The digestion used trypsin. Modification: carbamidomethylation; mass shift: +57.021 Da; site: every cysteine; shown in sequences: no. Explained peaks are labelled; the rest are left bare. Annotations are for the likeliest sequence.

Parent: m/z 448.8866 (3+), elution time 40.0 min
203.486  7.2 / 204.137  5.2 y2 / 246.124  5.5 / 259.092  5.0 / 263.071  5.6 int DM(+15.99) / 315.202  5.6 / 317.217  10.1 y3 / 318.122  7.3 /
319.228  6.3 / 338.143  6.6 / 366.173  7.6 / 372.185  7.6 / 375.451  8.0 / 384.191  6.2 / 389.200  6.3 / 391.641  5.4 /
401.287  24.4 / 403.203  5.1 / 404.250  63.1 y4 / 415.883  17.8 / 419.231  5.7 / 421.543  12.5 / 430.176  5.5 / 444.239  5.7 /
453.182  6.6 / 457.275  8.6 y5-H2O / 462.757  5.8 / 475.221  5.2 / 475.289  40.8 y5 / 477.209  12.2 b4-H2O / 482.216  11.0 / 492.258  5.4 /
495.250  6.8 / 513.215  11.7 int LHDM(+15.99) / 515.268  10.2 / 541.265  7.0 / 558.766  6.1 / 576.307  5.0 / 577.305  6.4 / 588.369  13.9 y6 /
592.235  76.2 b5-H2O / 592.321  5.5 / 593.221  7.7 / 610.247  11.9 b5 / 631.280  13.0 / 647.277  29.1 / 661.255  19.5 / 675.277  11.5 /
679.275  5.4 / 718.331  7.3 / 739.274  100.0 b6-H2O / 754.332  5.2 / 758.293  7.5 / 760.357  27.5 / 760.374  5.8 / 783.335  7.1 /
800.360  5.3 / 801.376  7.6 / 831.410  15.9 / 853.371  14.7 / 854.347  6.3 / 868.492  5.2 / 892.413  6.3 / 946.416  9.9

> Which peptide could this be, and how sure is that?
EDLHDM(+15.99)LASLGK
Probability: 0.99

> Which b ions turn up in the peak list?
b5.

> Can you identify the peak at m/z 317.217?
The identity of the m/z 317.217 peak is y3: the last 3 residues (LGK), charge 1+.

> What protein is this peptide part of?
Myosin regulatory light polypeptide 9 (MYL9, P24844), residues 52 to 63 (other genes whose proteins hold it: 2).